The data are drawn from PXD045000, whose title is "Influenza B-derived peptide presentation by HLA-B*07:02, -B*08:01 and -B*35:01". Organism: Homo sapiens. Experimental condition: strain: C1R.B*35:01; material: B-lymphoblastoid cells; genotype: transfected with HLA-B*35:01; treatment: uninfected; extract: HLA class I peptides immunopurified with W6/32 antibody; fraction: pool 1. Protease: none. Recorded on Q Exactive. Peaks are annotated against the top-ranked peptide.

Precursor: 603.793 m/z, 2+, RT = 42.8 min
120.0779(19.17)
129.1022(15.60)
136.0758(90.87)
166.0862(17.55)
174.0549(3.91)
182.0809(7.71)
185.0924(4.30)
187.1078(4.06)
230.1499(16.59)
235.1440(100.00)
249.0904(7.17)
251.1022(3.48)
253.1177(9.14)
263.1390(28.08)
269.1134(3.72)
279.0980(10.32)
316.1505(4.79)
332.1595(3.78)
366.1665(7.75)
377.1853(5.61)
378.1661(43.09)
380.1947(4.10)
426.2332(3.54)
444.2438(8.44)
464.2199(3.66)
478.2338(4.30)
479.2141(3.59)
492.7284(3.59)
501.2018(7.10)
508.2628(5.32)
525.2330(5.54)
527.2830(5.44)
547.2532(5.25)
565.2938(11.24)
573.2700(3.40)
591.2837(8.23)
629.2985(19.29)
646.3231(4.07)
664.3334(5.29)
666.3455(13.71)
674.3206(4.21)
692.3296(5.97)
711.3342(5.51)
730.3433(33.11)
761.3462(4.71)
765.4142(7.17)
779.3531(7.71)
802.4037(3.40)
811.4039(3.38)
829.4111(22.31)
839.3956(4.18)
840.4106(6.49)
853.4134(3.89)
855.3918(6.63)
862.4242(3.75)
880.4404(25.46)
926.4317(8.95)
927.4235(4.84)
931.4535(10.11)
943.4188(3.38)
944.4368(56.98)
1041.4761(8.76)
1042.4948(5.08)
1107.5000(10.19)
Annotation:
| m/z | ion |
|---|---|
| 166.0862 | y1 +F |
| 253.1177 | y2 +S |
| 501.2018 | y4 +M[Oxidation]T |
| 629.2985 | y5 +K |
| 730.3433 | y6 +T |
| 829.4111 | y7 +V |
| 944.4368 | y8 +D |
| 1107.5000 | y9 +Y |
| 263.1390 | b2 +VY |
| 378.1661 | b3 +D |
| 853.4134 | b7 |
| 565.2938 | y5-CH4SO |
| 666.3455 | y6-CH4SO |
| 765.4142 | y7-CH4SO |
| 811.4039 | y7-H2O |
| 880.4404 | y8-CH4SO |
| 926.4317 | y8-H2O |
| 235.1440 | a2 |
| 230.1499 | internal TK |
| 249.0904 | internal M[Oxidation]T |
| 251.1022 | internal YD-CO |
| 279.0980 | internal YD |
| 316.1505 | internal DVT |
| 377.1853 | internal TKM[Oxidation] |
| 444.2438 | internal DVTK |
| 464.2199 | internal KM[Oxidation]TS |
| 478.2338 | internal TKM[Oxidation]T |
| 479.2141 | internal YDVT |
| 136.0758 | imm. Y |
Putative IDs:
1) VYDVTKM[Oxidation]TSF (very strong)
Modified residues: oxidation on M7; Molecular formula: C54H83N11O18S; Calculated mass: 1205.5638 Da; Explained intensity: 74%; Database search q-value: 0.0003; Source protein: Ras-related protein Rab-33A (RAB33A, Q14088); Protein's organism: Homo sapiens; Precursor neutral mass: 1205.571 Da; Stretches of unproven order: none